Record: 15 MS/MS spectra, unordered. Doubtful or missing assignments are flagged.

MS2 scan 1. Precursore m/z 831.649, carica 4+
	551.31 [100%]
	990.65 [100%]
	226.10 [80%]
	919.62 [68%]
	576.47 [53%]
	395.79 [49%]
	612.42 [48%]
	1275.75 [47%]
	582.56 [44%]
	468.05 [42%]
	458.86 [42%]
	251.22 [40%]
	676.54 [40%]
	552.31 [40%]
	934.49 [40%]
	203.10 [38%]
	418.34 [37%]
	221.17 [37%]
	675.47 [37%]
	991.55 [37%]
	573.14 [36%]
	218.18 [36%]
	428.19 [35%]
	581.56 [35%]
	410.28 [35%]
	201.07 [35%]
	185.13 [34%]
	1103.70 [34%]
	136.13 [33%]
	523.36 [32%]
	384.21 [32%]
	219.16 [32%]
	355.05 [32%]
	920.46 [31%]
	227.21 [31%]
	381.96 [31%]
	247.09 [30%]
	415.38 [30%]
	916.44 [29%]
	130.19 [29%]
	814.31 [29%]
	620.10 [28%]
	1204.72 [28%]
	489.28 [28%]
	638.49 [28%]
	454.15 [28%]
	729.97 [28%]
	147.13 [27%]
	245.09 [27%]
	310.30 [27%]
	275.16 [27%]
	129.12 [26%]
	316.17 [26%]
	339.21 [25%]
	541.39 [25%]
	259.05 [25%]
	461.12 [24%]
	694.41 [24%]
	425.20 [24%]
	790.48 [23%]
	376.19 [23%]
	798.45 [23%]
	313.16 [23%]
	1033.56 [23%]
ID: HLSNVSS(ph)TGSIDMVDSPQLATLADEVSASLAK - very low; or HLSNVS(ph)STGSIDMVDSPQLATLADEVSASLAK - very low; or HLSNVSSTGS(ph)IDMVDSPQLATLADEVSASLAK - very low; or HLSNVSST(ph)GSIDMVDSPQLATLADEVSASLAK - very low
Peak identities (best match):
ion	m/z
b5	551.31
y10	990.65
y9	919.62
y6	576.47
y13	1275.75
b11²⁺	582.56
b2	251.22
b5 iso1	552.31
y4	418.34
y7	675.47
y10 iso1	991.55
y2	218.18
y11	1103.70
y9 iso1	920.46
y1-NH3	130.19
y12	1204.72
y5	489.28
b6 or y13²⁺	638.49
b8²⁺	454.15
y1	147.13
a3	310.30
y1-H2O	129.12
b10-NH3	1033.56

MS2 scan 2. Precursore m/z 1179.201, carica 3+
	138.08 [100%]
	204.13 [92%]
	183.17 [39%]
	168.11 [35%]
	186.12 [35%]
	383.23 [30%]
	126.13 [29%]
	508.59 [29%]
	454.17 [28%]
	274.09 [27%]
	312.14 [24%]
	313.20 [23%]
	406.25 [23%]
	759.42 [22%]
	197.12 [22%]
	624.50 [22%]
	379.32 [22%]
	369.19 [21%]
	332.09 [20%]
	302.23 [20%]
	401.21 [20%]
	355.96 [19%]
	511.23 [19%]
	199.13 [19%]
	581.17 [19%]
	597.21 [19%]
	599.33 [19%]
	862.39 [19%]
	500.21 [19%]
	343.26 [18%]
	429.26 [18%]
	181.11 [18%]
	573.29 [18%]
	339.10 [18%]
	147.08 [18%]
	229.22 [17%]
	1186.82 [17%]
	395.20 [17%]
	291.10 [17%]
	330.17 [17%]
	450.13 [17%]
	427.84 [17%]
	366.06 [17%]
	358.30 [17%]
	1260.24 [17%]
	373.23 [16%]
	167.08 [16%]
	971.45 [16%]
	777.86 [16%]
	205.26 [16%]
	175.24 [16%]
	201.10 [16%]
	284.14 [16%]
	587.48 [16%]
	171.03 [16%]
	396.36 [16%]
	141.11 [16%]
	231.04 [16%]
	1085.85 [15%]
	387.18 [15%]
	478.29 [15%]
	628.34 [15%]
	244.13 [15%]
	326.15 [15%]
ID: not identified

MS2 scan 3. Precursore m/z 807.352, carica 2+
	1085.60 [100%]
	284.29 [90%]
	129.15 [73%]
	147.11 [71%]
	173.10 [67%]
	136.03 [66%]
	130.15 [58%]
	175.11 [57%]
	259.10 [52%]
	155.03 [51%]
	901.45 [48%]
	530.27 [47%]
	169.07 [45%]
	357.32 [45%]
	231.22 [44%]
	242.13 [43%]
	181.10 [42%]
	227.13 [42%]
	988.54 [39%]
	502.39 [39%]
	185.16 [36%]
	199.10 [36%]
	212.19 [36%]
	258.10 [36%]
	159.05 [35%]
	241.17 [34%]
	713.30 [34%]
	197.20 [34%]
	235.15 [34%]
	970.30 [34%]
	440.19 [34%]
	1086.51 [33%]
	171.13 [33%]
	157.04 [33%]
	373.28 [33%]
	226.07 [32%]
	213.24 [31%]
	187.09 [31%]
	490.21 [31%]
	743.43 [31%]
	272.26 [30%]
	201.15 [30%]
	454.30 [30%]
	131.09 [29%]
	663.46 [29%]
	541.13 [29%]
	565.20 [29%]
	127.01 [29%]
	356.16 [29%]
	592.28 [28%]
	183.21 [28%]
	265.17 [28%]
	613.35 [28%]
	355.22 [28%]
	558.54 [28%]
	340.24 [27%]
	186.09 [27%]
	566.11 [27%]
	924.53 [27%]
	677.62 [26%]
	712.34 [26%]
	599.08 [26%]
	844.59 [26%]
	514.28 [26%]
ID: ATEEPSGTGS(ph)DELIK - moderate; or ATEEPSGT(ph)GSDELIK - very low
From protein: Caveolae-associated protein 1 (Cavin1, O54724)
Organism: Mus musculus
Peak identities (best match):
ion	m/z
y11-H3PO4	1085.60
y1-H2O	129.15
y1	147.11
b2	173.10
b2-H2O	155.03
y9-H3PO4	901.45
y2-H2O	242.13
y10-H3PO4	988.54
y4	502.39
y10	1086.51
y3	373.28
y7-H3PO4	743.43
y3-NH3	356.16
y11²⁺	592.28
y3-H2O	355.22
y8-H2O	924.53
y13-H2O²⁺	712.34
y8-H3PO4	844.59

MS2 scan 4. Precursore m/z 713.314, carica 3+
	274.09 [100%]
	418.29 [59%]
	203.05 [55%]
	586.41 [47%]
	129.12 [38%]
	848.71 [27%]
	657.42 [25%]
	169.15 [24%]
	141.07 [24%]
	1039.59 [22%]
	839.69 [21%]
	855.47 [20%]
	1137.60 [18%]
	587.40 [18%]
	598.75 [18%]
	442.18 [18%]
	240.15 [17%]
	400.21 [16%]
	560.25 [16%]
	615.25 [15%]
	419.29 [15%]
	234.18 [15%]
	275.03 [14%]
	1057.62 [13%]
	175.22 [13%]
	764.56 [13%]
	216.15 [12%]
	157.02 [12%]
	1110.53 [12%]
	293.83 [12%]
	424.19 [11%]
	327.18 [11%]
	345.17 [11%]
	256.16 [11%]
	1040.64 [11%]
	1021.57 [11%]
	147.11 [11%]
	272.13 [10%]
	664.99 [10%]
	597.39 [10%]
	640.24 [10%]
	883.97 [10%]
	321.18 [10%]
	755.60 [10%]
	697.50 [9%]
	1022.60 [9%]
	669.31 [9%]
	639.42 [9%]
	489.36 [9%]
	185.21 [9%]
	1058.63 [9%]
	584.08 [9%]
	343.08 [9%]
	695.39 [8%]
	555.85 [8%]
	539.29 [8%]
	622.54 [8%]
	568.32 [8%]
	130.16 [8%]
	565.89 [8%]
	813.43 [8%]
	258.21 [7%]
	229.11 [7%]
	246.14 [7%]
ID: SDAAPAASDSKPSS(ph)AEPAPSSK - moderate; or SDAAPAASDSKPS(ph)SAEPAPSSK - very low
From protein: Brain acid soluble protein 1 (Basp1, Q91XV3)
Organism: Mus musculus
Peak identities (best match):
ion	m/z
b3	274.09
y4	418.29
b2	203.05
y6	586.41
y1-H2O	129.12
y18-H3PO4²⁺ or y17²⁺	848.71
y9-H3PO4	855.47
y11	1137.60
y6 iso1	587.40
b5	442.18
y4-H2O	400.21
y4 iso1	419.29
y2	234.18
y16-H3PO4²⁺	764.56
y2-H2O	216.15
y6²⁺	293.83
b5-H2O	424.19
b4-H2O	327.18
b4	345.17
b3-H2O	256.16
y1	147.11
y19-H3PO4²⁺	883.97
y3	321.18
y5	489.36
y6-H2O	568.32
y16²⁺	813.43
a3	246.14

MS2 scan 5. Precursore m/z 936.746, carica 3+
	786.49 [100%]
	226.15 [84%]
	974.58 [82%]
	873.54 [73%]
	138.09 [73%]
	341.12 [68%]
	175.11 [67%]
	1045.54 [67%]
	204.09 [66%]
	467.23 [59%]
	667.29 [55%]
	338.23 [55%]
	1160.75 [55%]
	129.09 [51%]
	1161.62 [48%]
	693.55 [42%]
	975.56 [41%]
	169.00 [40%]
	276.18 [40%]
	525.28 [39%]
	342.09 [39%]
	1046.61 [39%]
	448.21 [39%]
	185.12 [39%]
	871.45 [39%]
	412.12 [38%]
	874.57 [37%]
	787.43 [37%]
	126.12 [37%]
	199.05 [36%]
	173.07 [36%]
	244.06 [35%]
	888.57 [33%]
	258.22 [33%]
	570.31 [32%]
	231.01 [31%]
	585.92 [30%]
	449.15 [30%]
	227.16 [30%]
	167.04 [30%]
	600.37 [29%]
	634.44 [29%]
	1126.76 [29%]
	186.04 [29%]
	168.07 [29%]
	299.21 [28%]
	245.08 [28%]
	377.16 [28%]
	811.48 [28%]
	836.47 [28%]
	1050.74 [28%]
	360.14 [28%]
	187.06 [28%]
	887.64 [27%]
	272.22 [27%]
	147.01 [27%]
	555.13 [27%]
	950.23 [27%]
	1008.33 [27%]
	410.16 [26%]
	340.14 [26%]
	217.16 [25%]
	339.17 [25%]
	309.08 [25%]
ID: not identified

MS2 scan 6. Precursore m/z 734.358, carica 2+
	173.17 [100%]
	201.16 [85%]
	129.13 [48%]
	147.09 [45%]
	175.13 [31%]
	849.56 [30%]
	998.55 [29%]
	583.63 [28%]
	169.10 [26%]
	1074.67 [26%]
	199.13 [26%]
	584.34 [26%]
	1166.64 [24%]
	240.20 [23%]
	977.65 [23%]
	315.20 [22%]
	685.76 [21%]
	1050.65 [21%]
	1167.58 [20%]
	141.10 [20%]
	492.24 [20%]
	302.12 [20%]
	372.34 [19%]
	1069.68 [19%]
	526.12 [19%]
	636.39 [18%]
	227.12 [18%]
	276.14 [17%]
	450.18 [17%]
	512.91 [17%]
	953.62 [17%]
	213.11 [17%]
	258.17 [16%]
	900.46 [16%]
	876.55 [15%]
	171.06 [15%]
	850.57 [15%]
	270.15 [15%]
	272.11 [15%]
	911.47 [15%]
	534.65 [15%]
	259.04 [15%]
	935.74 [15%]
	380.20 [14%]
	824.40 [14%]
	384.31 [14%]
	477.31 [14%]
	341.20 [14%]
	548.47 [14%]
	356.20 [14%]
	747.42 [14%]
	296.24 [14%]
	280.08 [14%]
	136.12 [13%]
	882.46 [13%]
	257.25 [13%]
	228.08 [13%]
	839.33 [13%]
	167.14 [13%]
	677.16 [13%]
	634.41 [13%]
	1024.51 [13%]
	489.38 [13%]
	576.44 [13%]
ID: not identified

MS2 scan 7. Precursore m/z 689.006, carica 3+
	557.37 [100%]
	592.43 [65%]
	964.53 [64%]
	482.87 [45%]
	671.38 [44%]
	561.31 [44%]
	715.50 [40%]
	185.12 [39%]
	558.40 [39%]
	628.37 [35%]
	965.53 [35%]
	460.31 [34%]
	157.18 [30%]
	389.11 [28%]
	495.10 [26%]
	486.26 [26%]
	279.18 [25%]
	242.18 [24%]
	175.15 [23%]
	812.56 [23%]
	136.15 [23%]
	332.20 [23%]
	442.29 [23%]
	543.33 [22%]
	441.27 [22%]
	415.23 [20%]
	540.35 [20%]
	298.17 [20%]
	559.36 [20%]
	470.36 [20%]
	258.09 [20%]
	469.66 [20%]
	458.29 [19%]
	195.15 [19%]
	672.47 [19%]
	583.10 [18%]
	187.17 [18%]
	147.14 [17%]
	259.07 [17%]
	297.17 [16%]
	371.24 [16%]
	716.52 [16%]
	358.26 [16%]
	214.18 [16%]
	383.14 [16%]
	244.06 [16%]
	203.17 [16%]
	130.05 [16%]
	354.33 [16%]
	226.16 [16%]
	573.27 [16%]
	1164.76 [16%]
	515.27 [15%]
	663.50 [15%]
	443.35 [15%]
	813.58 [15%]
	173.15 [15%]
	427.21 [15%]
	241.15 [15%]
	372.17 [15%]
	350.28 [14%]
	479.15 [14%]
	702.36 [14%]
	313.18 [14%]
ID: LAIQEMVSLTS(ph)PSAPPTSR - high; or LAIQEMVS(ph)LTSPSAPPTSR - very low
Formula: C85H146N23O32PS
From protein: Liprin-alpha-2 (Ppfia2, Q8BSS9)
Organism: Mus musculus
Peak identities (best match):
ion	m/z
y5	557.37
y7	715.50
b2	185.12
y5 iso1	558.40
y6	628.37
y4	460.31
a2 or y1-H2O	157.18
y5²⁺	279.18
y1	175.15
y8	812.56
y4-H2O	442.29
y9-H3PO4²⁺	441.27
y5-NH3	540.35
b3	298.17
y7 iso1	716.52
y7²⁺	358.26
y8 iso1	813.58

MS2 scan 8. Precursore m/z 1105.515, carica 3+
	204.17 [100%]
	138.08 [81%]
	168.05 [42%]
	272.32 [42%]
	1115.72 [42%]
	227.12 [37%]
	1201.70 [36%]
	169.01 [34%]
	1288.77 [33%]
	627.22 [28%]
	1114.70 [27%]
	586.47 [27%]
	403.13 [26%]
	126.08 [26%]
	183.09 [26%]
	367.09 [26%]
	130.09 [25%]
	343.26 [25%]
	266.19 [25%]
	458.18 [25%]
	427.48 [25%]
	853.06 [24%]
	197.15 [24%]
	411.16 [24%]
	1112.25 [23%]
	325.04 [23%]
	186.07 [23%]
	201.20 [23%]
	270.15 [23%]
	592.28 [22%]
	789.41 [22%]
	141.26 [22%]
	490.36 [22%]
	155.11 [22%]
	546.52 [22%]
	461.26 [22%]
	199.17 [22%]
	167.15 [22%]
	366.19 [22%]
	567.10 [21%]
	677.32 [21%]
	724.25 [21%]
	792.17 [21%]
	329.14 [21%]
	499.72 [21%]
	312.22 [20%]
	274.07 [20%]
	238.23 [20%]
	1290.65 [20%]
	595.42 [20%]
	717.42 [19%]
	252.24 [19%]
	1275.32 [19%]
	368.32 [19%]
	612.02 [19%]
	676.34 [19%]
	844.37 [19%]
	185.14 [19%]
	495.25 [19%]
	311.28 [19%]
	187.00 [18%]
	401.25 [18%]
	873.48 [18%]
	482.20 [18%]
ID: no confident match

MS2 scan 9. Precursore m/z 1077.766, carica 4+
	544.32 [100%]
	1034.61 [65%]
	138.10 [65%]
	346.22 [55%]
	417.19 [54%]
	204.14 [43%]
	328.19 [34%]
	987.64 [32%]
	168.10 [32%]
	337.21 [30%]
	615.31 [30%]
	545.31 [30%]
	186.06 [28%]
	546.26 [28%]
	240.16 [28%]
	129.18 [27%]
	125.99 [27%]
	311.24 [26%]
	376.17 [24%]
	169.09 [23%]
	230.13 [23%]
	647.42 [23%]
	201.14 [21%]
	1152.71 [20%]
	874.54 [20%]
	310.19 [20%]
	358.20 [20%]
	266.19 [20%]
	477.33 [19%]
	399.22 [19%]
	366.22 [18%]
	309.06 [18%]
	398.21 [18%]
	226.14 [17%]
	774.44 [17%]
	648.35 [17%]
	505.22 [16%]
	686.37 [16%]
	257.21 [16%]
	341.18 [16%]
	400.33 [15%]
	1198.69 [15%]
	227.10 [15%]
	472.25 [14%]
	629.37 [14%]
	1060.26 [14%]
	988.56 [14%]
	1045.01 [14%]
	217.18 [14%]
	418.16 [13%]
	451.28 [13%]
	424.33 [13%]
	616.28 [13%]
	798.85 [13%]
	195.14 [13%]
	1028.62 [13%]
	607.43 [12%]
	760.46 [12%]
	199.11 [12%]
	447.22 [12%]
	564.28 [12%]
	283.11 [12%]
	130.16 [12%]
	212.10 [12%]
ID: no reliable match

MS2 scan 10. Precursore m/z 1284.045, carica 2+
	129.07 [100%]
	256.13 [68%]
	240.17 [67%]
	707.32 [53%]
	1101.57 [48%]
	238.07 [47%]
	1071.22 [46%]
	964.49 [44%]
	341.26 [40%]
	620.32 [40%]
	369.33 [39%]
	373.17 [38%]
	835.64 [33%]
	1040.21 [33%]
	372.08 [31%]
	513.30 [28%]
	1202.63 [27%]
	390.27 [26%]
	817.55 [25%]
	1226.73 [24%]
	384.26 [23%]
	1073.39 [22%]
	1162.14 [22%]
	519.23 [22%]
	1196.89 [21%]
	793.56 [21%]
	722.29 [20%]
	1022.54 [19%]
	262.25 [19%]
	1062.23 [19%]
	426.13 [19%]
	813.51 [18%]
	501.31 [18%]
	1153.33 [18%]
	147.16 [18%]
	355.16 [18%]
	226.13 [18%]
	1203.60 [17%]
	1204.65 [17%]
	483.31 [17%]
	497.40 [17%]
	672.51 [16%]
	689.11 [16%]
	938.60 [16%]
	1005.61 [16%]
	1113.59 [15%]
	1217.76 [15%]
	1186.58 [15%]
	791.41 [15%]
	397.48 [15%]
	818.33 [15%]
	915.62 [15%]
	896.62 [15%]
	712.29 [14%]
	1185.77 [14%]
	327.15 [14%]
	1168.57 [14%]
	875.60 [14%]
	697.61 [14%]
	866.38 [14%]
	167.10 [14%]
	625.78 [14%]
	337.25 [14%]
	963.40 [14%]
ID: AEKPS(ph)ALNSEEETHEQSTEQDK - moderate; or AEKPSALNS(ph)EEETHEQSTEQDK - very low
From protein: SPARC-like protein 1 (Sparcl1, P70663)
Organism: Mus musculus
Peak identities (best match):
ion	m/z
y1-H2O	129.07
y6	707.32
y9	1101.57
y19-H3PO4²⁺	1071.22
y8	964.49
y5	620.32
y10	1202.63
y3	390.27
b21-H3PO4²⁺	1162.14
y4	519.23
b8-H3PO4	793.56
y18-H3PO4²⁺	1022.54
y2	262.25
y4-H2O	501.31
y1	147.16
y10 iso1	1203.60

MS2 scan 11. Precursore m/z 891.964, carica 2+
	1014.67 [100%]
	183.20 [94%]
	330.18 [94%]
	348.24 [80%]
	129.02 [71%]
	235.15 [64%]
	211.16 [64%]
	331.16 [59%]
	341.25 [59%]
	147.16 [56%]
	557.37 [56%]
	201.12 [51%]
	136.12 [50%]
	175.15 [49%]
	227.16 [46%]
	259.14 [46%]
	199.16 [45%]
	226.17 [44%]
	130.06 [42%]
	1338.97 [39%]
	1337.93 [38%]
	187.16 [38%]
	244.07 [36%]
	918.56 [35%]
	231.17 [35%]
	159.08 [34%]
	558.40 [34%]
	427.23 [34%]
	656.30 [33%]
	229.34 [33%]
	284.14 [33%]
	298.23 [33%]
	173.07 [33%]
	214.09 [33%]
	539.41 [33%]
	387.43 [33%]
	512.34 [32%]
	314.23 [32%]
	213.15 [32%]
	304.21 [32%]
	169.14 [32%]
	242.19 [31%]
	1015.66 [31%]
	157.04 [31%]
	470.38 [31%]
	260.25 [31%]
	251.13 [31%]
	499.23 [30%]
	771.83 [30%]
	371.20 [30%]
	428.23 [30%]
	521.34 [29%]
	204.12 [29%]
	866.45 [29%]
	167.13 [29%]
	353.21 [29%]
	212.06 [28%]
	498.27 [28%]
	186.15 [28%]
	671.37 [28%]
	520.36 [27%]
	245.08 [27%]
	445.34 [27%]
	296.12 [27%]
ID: LPHPILPFSGS(ph)PEALK - high; or LPHPILPFS(ph)GSPEALK - very low
Formula: C81H128N19O24P
From protein: FYVE, RhoGEF and PH domain-containing protein 6 (Fgd6, Q69ZL1)
Organism: Mus musculus
Peak identities (best match):
ion	m/z
a2	183.20
b3-H2O	330.18
b3	348.24
b2	211.16
y1	147.16
y5	557.37
y2-H2O	242.19
y2	260.25
y9-H2O²⁺	499.23
b10-H2O²⁺	521.34
b6	671.37
b4	445.34

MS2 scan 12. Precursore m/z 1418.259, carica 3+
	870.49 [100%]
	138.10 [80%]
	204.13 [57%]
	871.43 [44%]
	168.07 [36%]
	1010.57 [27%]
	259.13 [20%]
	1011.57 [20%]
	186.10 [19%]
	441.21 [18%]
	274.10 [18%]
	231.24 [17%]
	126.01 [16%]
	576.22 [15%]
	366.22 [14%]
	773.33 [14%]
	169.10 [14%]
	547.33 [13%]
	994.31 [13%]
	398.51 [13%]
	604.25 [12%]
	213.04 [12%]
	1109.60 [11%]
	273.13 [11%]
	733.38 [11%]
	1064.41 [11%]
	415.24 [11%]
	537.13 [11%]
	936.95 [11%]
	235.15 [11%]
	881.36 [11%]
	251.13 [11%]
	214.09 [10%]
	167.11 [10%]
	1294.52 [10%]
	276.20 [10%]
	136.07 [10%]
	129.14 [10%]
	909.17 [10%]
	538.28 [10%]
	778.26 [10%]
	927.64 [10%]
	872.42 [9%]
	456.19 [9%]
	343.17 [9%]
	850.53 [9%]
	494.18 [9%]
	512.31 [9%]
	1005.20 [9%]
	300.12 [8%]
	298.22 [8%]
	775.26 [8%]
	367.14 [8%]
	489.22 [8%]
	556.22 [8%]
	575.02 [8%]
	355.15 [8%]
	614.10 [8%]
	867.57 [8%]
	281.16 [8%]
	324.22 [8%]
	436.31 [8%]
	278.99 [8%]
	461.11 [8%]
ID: unknown

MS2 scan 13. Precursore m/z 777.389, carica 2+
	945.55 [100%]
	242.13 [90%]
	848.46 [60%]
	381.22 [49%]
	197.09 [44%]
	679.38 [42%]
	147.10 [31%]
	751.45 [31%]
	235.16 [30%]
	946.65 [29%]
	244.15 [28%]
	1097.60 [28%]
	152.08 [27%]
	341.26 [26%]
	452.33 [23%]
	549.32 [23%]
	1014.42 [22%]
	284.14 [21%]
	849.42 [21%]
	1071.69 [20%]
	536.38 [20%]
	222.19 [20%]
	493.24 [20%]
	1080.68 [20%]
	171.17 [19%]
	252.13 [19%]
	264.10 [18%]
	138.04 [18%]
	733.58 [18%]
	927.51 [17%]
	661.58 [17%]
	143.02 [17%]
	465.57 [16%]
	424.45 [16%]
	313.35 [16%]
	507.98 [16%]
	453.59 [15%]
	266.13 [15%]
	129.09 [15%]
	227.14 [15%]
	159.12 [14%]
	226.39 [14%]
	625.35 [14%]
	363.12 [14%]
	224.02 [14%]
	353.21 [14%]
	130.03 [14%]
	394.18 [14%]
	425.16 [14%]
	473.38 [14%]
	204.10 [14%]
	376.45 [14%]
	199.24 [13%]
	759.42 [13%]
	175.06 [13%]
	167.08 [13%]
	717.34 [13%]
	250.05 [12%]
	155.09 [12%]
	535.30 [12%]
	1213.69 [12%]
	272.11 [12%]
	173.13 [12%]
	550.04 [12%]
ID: AAVVTS(ph)PPPTTAPHK - high
Formula: C66H109N18O23P
From protein: Alpha-adducin (Add1, Q9QYC0)
Organism: Mus musculus
Peak identities:
ion	m/z
y9	945.55
b3	242.13
y8	848.46
y3	381.22
y1	147.10
y7	751.45
y9 iso1	946.65
b4	341.26
y4	452.33
y2	284.14
y8 iso1	849.42
y9-H2O	927.51
b2	143.02
y2-H2O	266.13
y1-H2O	129.09
y3-H2O	363.12
y9²⁺	473.38
y7²⁺	376.45
y5-H2O	535.30
y11	1213.69

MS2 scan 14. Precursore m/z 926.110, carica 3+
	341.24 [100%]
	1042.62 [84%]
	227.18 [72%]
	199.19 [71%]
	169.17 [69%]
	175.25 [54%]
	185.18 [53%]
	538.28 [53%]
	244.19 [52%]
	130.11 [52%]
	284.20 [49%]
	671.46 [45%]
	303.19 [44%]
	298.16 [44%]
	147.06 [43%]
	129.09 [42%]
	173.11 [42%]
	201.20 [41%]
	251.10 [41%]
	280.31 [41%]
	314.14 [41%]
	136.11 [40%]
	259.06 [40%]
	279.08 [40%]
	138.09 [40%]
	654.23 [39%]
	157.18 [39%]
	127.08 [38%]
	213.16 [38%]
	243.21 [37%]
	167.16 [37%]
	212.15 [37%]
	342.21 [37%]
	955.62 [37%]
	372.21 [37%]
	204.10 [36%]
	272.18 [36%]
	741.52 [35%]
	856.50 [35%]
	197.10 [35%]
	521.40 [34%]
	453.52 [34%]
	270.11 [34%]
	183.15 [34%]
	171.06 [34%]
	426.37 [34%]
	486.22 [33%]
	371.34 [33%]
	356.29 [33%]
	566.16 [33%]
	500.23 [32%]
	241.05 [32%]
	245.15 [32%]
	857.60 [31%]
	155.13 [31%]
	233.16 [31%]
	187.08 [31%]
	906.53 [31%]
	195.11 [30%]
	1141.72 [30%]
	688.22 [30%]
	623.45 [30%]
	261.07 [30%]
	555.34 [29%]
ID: no reliable match

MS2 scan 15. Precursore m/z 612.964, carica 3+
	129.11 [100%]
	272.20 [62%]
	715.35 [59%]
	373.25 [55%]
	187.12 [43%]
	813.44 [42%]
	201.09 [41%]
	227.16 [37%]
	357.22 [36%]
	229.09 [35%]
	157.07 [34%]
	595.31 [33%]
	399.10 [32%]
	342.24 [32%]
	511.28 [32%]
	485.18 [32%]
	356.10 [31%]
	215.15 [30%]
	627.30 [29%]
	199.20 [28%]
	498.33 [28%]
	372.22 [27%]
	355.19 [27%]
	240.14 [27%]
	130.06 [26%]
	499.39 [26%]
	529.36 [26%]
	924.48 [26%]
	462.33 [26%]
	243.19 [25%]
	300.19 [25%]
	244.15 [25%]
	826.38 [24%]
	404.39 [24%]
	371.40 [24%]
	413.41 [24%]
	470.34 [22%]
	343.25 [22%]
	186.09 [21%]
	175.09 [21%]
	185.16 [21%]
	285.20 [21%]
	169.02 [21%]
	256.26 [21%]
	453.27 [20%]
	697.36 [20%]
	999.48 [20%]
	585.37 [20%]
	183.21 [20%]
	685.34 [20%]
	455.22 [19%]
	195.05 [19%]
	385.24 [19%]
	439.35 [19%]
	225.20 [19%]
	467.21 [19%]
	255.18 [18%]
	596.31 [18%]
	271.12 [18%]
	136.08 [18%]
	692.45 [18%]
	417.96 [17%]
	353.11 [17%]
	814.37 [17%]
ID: GVDLLLEGVQGESS(ph)PTR - moderate; or GVDLLLEGVQGES(ph)SPTR - very low
From protein: Ribosomal protein S6 kinase delta-1 (Rps6kc1, Q8BLK9)
Organism: Mus musculus
Peak identities (best match):
ion	m/z
a2	129.11
b3	272.20
y7-H3PO4	715.35
y3	373.25
y3²⁺	187.12
y7	813.44
b2	157.07
b8²⁺	399.10
y5	627.30
b5	498.33
y5-H3PO4	529.36
a5	470.34
y1	175.09
y10-H3PO4	999.48
b4	385.24
y7 iso1	814.37

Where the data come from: The sample derives from Mus musculus. Instrument used: Orbitrap Fusion Lumos. Fragment tolerance: 0.5 m/z.